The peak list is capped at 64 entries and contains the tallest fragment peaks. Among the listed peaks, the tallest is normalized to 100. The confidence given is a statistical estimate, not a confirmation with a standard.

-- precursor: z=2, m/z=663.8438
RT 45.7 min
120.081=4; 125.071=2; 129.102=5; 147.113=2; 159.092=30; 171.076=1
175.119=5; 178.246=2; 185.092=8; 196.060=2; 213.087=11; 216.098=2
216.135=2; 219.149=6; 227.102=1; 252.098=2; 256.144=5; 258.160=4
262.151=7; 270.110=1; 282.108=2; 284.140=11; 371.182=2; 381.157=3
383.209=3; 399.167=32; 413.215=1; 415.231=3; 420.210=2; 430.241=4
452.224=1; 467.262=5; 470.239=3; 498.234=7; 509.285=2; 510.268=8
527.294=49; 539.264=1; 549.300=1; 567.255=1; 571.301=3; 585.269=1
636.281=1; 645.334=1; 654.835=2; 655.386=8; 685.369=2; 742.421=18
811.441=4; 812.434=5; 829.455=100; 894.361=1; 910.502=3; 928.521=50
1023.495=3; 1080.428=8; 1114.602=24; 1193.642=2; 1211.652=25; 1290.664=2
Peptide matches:
1. DPWVSSKPPASR, 0.99
Formula: C59H91N17O18 | Calculated monoisotopic mass: 1325.6728 Da | Intensity explained: 86% | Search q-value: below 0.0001 | Precursor neutral mass: 1325.673 Da | Residues the ladder does not order: P9-A10
Fragment annotation:
- immonium W, 159.092
- y1, 175.119
- a2, 185.092
- b2, 213.087
- internal-SK, 216.135
- internal-PW-CO, 256.144
- y2, 262.151
- internal-PW, 284.140
- b3-H2O, 381.157
- internal-PWV, 383.209
- b3, 399.167
- y4-NH3, 413.215
- y8²⁺, 415.231
- y4, 430.241
- a4, 470.239
- b4, 498.234
- y5-H2O, 509.285
- y5-NH3, 510.268
- y5, 527.294
- b5-H2O, 567.255
- b5, 585.269
- precursor-H2O²⁺, 654.835
- y6, 655.386
- internal-PWVSSK, 685.369
- y7, 742.421
- y8-H2O, 811.441
- y8-NH3, 812.434
- y8, 829.455
- y9, 928.521
- y10, 1114.602
- y11-H2O, 1193.642
- y11, 1211.652

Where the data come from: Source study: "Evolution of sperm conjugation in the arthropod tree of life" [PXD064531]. The sample: organism: Cuerna striata; material: spermatostyles (pooled from several males); extract: SDS-PAGE gel slice, in-gel tryptic digest; fraction: gel slice 2. The proteins were cleaved with trypsin. Which instrument? Orbitrap Fusion Lumos.